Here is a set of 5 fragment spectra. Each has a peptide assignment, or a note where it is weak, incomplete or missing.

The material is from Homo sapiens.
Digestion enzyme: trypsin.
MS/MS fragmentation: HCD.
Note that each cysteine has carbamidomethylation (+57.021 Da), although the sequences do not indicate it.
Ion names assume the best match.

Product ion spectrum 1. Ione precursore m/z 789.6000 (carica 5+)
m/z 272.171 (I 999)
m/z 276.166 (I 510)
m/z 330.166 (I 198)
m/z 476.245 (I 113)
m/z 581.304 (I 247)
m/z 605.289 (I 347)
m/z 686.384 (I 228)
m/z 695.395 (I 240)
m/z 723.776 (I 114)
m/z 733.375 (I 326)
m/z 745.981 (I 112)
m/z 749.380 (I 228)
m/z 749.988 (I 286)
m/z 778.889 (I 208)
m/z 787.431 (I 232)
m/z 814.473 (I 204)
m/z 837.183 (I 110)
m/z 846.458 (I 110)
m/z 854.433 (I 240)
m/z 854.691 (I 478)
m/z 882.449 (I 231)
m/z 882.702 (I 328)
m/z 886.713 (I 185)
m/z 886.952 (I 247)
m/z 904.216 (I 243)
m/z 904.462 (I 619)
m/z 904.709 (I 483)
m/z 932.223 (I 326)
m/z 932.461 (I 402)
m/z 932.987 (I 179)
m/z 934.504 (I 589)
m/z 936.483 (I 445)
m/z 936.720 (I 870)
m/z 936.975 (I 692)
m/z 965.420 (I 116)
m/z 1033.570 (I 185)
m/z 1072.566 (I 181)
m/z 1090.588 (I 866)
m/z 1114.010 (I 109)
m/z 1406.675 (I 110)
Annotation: y2 +TR 276.166, y4 +AE 476.245, y5 +E 605.289, y6 +K 733.375, y7 +L 846.458, y18 2+ 1090.588, b3 +SLE 330.166, y9-NH3 1072.566, y12-NH3 2+ 686.384
Proposed peptide: SLEAQ(+0.98)AEKYSQKEDRYEEEIKVLSDKLKEAETR - 25%; else SLEAQAEKYSQ(+0.98)KEDRYEEEIKVLSDKLKEAETR - 25%; else SLEAQAEKYSQKEDRYEEEIKVLSDKLKEAETR isolated at M+1 - 5%; else something unlisted - 45%
Measured neutral mass: 3942.964 Da

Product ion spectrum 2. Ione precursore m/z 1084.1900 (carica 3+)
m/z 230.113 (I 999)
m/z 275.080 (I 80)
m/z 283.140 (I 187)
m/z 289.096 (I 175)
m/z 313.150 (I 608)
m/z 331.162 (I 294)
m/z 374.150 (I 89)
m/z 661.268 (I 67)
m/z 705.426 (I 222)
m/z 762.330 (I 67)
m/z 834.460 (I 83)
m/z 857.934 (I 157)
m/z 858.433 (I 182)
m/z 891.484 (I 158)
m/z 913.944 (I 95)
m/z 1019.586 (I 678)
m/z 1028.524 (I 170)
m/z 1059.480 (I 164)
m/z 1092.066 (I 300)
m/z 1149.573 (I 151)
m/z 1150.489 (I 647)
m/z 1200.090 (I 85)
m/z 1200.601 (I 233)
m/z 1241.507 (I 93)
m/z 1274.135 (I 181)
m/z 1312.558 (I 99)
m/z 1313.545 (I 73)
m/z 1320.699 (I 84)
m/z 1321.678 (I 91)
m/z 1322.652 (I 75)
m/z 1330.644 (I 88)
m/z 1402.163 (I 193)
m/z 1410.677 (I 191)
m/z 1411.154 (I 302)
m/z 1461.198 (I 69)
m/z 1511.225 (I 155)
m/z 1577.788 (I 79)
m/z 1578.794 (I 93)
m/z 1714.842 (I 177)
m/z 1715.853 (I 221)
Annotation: y6 705.426, y7 +E 834.460, y9 +GK 1019.586, y11 +WD 1320.699, y13 +QE 1577.788, y14 +H 1714.842, y14 2+ 857.934, y19 2+ 1092.066, y20 2+ +D 1149.573, y21 2+ +T 1200.090, y23 2+ +NF 1330.644, y24 2+ +C 1410.677, b2 +TQ 230.113, b3 +T 331.162, y24-NH3 2+ 1402.163, b3-H2O 313.150, internal CN 275.080, internal VCN 374.150, y14 2+ M+1 858.433, y21 2+ M+1 1200.601, y13 M+1 1578.794, y14 M+1 1715.853
Proposed peptide: TQTVCNFTDGALVQHQEWDGKESTITRK isolated at M+1 - 60%; else TQTVCN(+0.98)FTDGALVQHQEWDGKESTITRK - 25%; else something unlisted - 15%
Deamidation and a 13C precursor both add about 1 Da.
Measured neutral mass: 3249.548 Da (M+1 peak)

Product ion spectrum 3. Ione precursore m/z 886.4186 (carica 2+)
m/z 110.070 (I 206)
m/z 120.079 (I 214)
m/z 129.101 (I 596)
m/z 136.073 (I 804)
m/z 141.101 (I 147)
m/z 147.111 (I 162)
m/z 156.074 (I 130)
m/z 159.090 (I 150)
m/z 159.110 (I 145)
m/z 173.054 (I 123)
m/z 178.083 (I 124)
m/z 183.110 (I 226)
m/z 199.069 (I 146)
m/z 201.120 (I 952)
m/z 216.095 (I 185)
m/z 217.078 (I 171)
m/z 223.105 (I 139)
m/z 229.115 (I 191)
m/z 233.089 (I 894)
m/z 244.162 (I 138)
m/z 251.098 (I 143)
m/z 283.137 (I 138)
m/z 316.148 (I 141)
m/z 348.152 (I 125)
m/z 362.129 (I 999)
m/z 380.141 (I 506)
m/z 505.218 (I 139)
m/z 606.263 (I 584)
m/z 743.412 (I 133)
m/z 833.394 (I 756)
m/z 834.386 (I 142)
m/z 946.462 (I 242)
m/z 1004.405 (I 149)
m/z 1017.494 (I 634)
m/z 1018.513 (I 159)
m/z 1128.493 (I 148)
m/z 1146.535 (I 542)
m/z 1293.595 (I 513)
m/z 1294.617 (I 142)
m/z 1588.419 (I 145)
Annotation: y1 +K 147.111, y4 +N(+0.98)NE 505.218, y5 +T 606.263, y7 +NI 833.394, y8 +I 946.462, y9 +A 1017.494, y10 +E 1146.535, y11 +F 1293.595, b2 +YS 251.098, b3 +E 380.141, y1-H2O 129.101, b2-H2O 233.089, b3-H2O 362.129, a2 223.105, internal SE-H2O 199.069, internal EV-CO 201.120, internal SE 217.078, internal EV 229.115, internal SEV 316.148, internal FEA 348.152, F immonium 120.079, Y immonium 136.073
Proposed peptide: YSEVFEAINITN(+0.98)NEK - 55%; else YSEVFEAINITNN(+0.98)EK - 35%
Same sequence; the site is what is uncertain.
Measured neutral mass: 1770.823 Da

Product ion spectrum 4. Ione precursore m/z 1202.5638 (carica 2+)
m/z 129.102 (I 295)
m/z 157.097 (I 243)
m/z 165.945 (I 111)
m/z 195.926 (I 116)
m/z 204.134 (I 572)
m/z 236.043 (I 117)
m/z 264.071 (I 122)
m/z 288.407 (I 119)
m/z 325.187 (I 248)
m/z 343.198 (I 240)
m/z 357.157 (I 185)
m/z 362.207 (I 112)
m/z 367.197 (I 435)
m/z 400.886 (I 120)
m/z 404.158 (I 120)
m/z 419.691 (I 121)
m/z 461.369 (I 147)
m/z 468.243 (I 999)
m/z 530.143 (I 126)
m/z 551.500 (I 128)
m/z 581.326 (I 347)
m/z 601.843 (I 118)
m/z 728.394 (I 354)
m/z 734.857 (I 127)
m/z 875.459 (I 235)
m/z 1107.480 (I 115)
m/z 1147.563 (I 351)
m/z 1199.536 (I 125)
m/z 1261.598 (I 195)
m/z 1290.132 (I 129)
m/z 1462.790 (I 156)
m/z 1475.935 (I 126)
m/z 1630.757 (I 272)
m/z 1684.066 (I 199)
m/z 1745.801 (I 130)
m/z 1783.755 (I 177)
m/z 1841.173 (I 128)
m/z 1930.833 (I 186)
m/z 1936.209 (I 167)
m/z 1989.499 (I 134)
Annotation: y2 +GK 204.134, y3 +Y 367.197, y4 +T 468.243, y5 +I 581.326, y6 +F 728.394, y7 +F 875.459, y10 +GSQ 1147.563, y11 +N 1261.598, y15 1630.757, y16 +N(+0.98) 1745.801, b2 +GV 157.097, b4 +VS 343.198, b4-H2O 325.187, a2 129.102, internal FIT 362.207, internal SMAN 404.158
Proposed peptide: GVVSMANN(+0.98)GPNTNGSQFFITYGK - 95%
Calculated mass: 2403.1165 Da | Intensity explained: 61% | Species: Homo sapiens | Measured neutral mass: 2403.113 Da | Residues whose order the peaks leave open: G1-V2, V3-S4, M5-N7, G9-T12, G14-Q16, G22-K23

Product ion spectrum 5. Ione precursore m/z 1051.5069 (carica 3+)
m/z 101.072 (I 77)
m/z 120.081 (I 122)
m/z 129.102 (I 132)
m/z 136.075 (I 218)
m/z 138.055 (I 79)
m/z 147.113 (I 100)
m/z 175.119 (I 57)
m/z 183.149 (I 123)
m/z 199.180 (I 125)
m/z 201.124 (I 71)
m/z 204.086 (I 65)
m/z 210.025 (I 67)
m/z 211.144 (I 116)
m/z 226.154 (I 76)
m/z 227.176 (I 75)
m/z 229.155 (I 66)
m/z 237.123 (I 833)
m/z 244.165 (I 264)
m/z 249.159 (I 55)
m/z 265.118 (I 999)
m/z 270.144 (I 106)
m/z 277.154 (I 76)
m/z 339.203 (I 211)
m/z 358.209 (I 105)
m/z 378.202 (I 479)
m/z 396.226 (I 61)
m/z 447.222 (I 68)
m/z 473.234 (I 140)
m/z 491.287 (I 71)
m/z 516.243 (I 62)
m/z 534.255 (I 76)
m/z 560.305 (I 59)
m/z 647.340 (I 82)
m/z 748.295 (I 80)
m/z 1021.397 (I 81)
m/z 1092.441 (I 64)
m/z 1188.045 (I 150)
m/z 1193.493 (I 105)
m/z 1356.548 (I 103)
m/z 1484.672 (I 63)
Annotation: y1 +K 147.113, y2 +P 244.165, y3 +N 358.209, y4 +D 473.234, y4 2+ 237.123, y6 +CD 748.295, y8 +CL 1021.397, y9 +A 1092.441, y10 +T 1193.493, y11 +Y 1356.548, y20 2+ 1188.045, b2 +TY 265.118, b3 +L 378.202, b4 +I 491.287, y1-H2O 129.102, y2-H2O 226.154, b5-H2O 560.305, b6-H2O 647.340, internal IP-CO 183.149, internal LI-CO 199.180, internal IS 201.124, internal IP 211.144, internal LI 227.176, internal YL-CO 249.159, internal YL 277.154, internal PLQ 339.203, internal PLQG 396.226, Q immonium 101.072, F immonium 120.081, Y immonium 136.075
Proposed peptide: TYLISSIPLQGAFNYKYTACLCDDNPK - 99%
Calculated mass: 3151.4995 Da | Intensity explained: 88% | Species: Homo sapiens | Measured neutral mass: 3151.499 Da | Residues whose order the peaks leave open: T1-Y2, S5-I7, P8-K16, C20-L21, C22-D23